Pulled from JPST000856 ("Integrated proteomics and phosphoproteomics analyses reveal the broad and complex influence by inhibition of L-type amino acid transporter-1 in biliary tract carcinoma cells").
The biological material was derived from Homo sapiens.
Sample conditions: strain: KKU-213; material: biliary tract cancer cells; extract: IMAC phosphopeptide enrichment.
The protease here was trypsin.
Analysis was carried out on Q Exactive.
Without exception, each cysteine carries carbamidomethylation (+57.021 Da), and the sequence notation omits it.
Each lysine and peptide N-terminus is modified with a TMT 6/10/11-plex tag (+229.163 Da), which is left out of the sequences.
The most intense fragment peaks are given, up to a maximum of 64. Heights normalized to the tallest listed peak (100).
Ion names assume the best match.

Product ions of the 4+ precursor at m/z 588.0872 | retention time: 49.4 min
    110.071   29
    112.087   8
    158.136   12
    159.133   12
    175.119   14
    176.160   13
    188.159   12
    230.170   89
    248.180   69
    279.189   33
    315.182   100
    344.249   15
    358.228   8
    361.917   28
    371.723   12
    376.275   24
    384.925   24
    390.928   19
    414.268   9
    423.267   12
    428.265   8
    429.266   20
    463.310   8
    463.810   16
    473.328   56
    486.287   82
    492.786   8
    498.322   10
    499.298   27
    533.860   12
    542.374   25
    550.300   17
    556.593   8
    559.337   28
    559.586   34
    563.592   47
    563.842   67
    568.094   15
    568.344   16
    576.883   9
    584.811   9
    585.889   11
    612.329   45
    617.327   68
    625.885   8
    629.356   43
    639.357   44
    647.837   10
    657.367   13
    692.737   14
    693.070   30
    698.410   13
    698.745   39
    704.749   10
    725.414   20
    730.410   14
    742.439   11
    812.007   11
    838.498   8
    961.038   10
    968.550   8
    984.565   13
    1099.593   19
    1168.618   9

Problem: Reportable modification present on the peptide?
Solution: Affirmative: phosphorylation on S9.

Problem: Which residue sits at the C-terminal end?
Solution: The residue is lysine (K).

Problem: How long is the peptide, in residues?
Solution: 14 residues in total.

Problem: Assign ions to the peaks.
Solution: y_1 at 376.275, y_2 at 473.328, y_5²⁺ at 542.374, y_5³⁺ at 361.917, b_4 at 629.356, b_4²⁺ at 315.182, b_5 at 742.439, b_5²⁺ at 371.723, b_6²⁺ at 428.265, b_7 at 984.565, b_7²⁺ at 492.786, b_8 at 1099.593, b_8²⁺ at 550.300, y_5-NH3²⁺ at 533.860, y_6-H3PO4²⁺ at 576.883, y_10-H3PO4²⁺ at 812.007, b_4-NH3 at 612.329, b_5-NH3 at 725.414, b_6-NH3 at 838.498, b_9-H3PO4 at 1168.618, b_9-H3PO4²⁺ at 584.811, parent-H3PO4⁴⁺ at 563.592, imm R-NH3 at 112.087, cleaved tag at 230.170, parent-H3PO4⁴⁺ isotope at 563.842

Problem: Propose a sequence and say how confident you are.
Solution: RAGDLLEDS(ph)PKRPK
Estimated probability: 99%

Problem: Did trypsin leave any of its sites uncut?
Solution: Cleavage did not occur after R1 and K11; the total is 2.

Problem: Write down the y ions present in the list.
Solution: y1, y2 and y5.

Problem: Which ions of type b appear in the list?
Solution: b4, b5, b6, b7 and b8.